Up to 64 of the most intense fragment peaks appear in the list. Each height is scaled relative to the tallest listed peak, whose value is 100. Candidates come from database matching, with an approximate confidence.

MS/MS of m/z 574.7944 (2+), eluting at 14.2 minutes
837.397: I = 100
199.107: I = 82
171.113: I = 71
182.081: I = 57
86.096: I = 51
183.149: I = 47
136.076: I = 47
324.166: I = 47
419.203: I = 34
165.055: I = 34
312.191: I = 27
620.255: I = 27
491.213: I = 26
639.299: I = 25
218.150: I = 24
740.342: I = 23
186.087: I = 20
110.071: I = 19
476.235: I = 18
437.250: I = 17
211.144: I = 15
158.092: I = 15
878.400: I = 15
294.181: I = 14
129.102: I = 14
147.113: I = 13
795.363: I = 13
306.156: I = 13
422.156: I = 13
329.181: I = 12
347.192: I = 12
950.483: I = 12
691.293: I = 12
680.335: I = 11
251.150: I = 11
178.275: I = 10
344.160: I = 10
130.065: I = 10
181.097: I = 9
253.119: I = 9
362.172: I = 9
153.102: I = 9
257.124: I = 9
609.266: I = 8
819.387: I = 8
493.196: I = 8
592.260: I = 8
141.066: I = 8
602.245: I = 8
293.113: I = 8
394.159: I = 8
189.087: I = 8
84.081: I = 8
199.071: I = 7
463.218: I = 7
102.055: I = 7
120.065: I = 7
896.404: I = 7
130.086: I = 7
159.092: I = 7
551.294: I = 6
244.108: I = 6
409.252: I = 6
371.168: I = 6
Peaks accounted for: 84.081 imm K-NH3; 86.096 imm L/I; 102.055 imm E; 129.102 y1-H2O; 130.086 y1-NH3; 136.076 imm Y; 147.113 y1; 171.113 a2; 181.097 b2-H2O; 183.149 internal-PL-CO; 199.107 b2; 211.144 internal-PL; 218.150 y2; 293.113 internal-YE; 294.181 b3-H2O; 312.191 b3; 329.181 y3-H2O; 344.160 internal-PTY-H2O; 347.192 y3; 362.172 internal-PTY; 394.159 internal-TYE; 419.203 y7^2; 422.156 internal-YEE; 476.235 y4; 491.213 internal-PTYE; 493.196 internal-YEEA; 620.255 internal-PTYEE; 639.299 y5; 691.293 internal-PTYEEA; 740.342 y6; 819.387 y7-H2O; 837.397 y7; 950.483 y8
Peptide call: TPLPTYEEAK
Match confidence: high
Modified residues: none
Elemental formula: C52H81N11O18
Calculated mass: 1147.5761 Da
Precursor mass error: -1.6 ppm
Share of listed intensity explained: 66%
Bonds covered: 8 of 9
From protein: Serine protease 23 (PRSS23, O95084)
Organism: Homo sapiens
Observed mass: 1147.574 Da

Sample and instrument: Source species: Homo sapiens. Conditions of this sample: material: conditioned medium; strain: leader subpopulation. Digestion protease: trypsin. For these measurements the instrument was Thermo Orbitrap Fusion Lumos Tribrid and fragmentation was done by HCD.